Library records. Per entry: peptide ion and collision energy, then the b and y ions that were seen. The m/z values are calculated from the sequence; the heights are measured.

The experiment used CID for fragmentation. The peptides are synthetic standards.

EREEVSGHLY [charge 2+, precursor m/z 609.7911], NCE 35
295.165;6 "y2"
432.224;2 "y3"
462.712;100 "b8²⁺"
489.246;2 "y4"
519.254;65 "b9²⁺"
544.236;4 "b4"
545.270;11 "y9²⁺"
576.278;4 "y5"
643.305;6 "b5"
675.346;2 "y6"
730.337;3 "b6"
787.358;13 "b7"
924.417;18 "b8"
933.431;1 "y8"

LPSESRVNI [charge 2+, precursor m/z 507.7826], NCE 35
211.144;6 "b2"
246.145;1 "y2"
298.176;1 "b3"
385.214;1 "b7²⁺"
402.714;2 "y7²⁺"
427.219;2 "b4"
442.235;12 "b8²⁺"
451.241;100 "y8²⁺"
501.314;1 "y4"
588.346;9 "y5"
670.352;1 "b6"
717.389;4 "y6"
769.420;3 "b7"
804.421;22 "y7"
901.474;5 "y8"

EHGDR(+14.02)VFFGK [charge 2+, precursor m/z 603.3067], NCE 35
204.134;12 "y2"
267.109;13 "b2"
305.141;2 "b5²⁺"
324.130;4 "b3"
351.203;25 "y3"
354.675;1 "b6²⁺"
384.232;2 "y6²⁺"
428.209;5 "b7²⁺"
439.157;11 "b4"
441.745;2 "y7²⁺"
470.256;13 "y8²⁺"
498.271;15 "y4"
501.743;14 "b8²⁺"
530.254;26 "b9²⁺"
538.785;100 "y9²⁺"
597.340;4 "y5"
609.274;3 "b5"
708.342;7 "b6"
767.456;36 "y6"
855.411;22 "b7"
882.483;3 "y7"
939.505;45 "y8"
1002.479;24 "b8"
1059.501;25 "b9"

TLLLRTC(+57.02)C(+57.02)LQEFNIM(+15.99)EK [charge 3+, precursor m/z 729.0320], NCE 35
215.139;5 "b2"
268.641;1 "y4²⁺"
276.155;2 "y2"
299.208;3 "b5²⁺"
325.663;2 "y5²⁺"
328.223;6 "b3"
399.197;2 "y6²⁺"
423.191;16 "y3"
429.747;3 "b7²⁺"
441.307;3 "b4"
463.718;3 "y7²⁺"
509.762;5 "b8²⁺"
527.747;8 "y8²⁺"
536.275;9 "y4"
566.304;14 "b9²⁺"
584.289;5 "y9²⁺"
597.408;9 "b5"
630.334;31 "b10²⁺"
650.318;20 "y5"
664.305;12 "y10²⁺"
694.855;49 "b11²⁺"
698.456;8 "b6"
744.320;3 "y11²⁺"
768.389;11 "b12²⁺"
794.844;5 "y12²⁺"
797.386;36 "y6"
825.411;13 "b13²⁺"
858.487;7 "b7"
872.894;17 "y13²⁺"
881.953;20 "b14²⁺"
926.429;38 "y7"
929.436;36 "y14²⁺"
955.470;7 "b15²⁺"
985.978;100 "y15²⁺"
1018.517;6 "b8"
1019.992;9 "b16²⁺"
1042.521;2 "y16²⁺"
1054.487;19 "y8"
1131.601;7 "b9"
1167.571;2 "y9"
1259.660;3 "b10"